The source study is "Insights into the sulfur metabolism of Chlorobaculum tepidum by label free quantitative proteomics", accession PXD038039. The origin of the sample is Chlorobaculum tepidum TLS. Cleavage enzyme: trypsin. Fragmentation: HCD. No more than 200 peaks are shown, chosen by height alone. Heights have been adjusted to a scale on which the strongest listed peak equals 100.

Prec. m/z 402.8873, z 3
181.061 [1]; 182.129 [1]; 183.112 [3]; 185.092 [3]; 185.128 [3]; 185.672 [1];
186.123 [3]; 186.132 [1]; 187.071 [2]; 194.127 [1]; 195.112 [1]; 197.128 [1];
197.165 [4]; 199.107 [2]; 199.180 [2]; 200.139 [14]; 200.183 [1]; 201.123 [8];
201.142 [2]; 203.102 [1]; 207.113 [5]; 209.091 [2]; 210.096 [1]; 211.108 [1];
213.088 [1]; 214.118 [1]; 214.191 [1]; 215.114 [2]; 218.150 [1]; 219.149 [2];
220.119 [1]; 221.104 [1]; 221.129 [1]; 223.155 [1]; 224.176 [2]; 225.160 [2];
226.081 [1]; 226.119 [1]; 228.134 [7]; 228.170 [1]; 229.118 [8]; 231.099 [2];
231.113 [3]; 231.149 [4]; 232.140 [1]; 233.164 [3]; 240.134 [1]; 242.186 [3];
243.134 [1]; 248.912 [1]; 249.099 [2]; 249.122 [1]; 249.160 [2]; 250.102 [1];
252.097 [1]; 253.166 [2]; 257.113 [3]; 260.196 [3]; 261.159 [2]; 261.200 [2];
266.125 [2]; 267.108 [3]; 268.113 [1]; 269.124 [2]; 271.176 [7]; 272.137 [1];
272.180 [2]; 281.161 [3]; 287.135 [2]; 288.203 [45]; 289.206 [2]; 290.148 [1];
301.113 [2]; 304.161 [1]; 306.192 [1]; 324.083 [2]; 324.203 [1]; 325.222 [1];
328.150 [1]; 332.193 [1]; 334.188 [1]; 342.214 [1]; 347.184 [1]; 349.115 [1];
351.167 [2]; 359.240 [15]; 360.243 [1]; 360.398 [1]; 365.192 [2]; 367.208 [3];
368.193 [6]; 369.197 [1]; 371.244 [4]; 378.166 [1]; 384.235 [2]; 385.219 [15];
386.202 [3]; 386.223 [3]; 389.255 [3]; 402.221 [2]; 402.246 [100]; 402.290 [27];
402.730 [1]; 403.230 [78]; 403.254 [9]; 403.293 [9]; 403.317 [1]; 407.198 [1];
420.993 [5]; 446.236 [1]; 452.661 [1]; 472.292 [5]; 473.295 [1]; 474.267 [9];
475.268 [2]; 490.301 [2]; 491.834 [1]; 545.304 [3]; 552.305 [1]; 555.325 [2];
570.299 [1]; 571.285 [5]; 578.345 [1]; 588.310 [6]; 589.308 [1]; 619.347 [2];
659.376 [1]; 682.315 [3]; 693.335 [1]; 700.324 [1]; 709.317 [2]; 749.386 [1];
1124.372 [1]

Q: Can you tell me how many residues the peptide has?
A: The peptide is 10 residues long.

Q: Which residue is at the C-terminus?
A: Arginine, written R.

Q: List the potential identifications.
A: KLFTENDAIR, 99%

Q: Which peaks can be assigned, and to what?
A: 288.203 [y2], 359.240 [y3], 474.267 [y4], 588.310 [y5], 242.186 [b2], 389.255 [b3], 490.301 [b4], 619.347 [b5], 271.176 [y2-NH3], 342.214 [y3-NH3], 570.299 [y5-H2O], 571.285 [y5-NH3], 700.324 [y6-NH3], 224.176 [b2-H2O], 225.160 [b2-NH3], 371.244 [b3-H2O], 186.123 [b3-H2O++], 472.292 [b4-H2O], 214.191 [a2], 301.113 [int. NDA], 378.166 [int. FTE], 272.180 [y2-NH3 isotope], 289.206 [y2 isotope], 360.243 [y3 isotope], 473.295 [b4-H2O isotope], 475.268 [y4 isotope]

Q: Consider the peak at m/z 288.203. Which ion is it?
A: That peak, m/z 288.203, is y2: the last 2 residues (IR), charge 1+.

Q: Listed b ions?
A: b2, b3, b4 and b5.

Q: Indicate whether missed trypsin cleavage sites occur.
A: No cut occurred after K1, so the count is 1.